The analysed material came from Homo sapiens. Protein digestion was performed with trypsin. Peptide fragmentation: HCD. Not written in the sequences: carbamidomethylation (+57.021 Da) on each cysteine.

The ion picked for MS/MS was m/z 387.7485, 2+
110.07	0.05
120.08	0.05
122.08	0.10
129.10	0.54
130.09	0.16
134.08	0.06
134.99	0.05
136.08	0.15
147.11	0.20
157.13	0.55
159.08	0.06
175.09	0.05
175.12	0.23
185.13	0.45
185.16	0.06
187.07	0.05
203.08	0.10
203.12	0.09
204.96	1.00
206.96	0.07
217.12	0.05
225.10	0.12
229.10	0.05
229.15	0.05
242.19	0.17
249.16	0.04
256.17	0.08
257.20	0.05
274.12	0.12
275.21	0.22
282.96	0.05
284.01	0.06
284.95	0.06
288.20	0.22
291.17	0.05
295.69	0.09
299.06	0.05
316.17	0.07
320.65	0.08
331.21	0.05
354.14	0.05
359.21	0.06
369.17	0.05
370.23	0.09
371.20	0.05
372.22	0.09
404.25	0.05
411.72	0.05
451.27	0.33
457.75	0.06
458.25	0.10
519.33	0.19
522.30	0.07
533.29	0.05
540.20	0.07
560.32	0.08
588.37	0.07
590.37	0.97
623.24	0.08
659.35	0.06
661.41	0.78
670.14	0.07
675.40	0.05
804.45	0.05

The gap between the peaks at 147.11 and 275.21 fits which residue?
The interval measures 128.10 and matches lysine (K), residue mass 128.09.

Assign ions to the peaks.
147.11 (y1 +K), 275.21 (y2 +K), 519.33 (y4 +MI), 590.37 (y5 +A), 295.69 (y5++), 661.41 (y6 +A), 331.21 (y6++), 185.13 (b2 +LA), 256.17 (b3 +A), 129.10 (y1-H2O), 130.09 (y1-NH3), 257.20 (y2-H2O), 157.13 (a2), 203.08 (internal AM), 242.19 (internal IK), 274.12 (internal AAM), 316.17 (internal AMI)

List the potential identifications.
* LAAMIKK (0.95)